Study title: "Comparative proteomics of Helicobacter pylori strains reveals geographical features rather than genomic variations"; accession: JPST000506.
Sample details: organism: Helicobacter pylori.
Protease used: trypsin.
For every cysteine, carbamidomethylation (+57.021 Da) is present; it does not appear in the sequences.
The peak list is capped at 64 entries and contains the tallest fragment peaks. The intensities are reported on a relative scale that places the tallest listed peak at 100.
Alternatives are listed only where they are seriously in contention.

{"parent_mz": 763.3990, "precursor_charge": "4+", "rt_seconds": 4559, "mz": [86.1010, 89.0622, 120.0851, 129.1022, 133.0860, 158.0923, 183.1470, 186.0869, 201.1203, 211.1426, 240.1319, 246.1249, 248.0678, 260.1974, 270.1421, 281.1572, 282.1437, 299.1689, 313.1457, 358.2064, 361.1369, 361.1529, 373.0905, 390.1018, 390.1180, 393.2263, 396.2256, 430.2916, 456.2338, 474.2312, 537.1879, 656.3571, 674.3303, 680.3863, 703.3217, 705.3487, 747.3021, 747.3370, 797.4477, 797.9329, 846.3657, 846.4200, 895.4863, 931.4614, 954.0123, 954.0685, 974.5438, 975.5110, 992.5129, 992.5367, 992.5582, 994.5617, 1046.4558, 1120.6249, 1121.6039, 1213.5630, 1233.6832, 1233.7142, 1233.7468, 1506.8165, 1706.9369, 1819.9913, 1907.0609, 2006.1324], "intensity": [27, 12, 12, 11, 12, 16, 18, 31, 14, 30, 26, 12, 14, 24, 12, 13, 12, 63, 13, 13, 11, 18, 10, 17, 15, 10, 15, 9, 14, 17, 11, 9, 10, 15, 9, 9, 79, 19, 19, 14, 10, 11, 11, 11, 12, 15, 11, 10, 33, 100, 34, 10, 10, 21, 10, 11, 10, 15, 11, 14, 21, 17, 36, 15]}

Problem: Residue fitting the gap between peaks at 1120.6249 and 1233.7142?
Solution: Between the peaks lies a gap of 113.0893, matching leucine or isoleucine (L/I), for which the residue mass is 113.0841.

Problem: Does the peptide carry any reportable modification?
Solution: None to report.

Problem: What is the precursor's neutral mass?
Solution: Mass (neutral) 3049.567 Da, computed as (m/z − 1.00728) × 4.

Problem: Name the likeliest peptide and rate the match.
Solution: NALPLFCNDVSLLSCILKPSQSYGILK [0.99]

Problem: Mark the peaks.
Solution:
129.1022 y1-H2O
158.0923 a2
183.1470 internal-LP-CO
186.0869 b2
211.1426 internal-LP
248.0678 internal-SC
260.1974 y2
281.1572 b3-H2O
282.1437 b3-NH3
299.1689 b3
361.1529 internal-LSC
396.2256 b4
680.3863 y6
797.4477 y14++
895.4863 y8
974.5438 y9-H2O
975.5110 y9-NH3
992.5367 y9
994.5617 y18-H2O++
1120.6249 y10
1213.5630 b11-H2O
1233.7142 y11
1506.8165 y13
1706.9369 y15
1907.0609 y17
2006.1324 y18

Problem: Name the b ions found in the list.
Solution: b2, b3 and b4.

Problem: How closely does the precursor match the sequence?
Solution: Against the calculated m/z of 763.4068, the error is -10.2 ppm.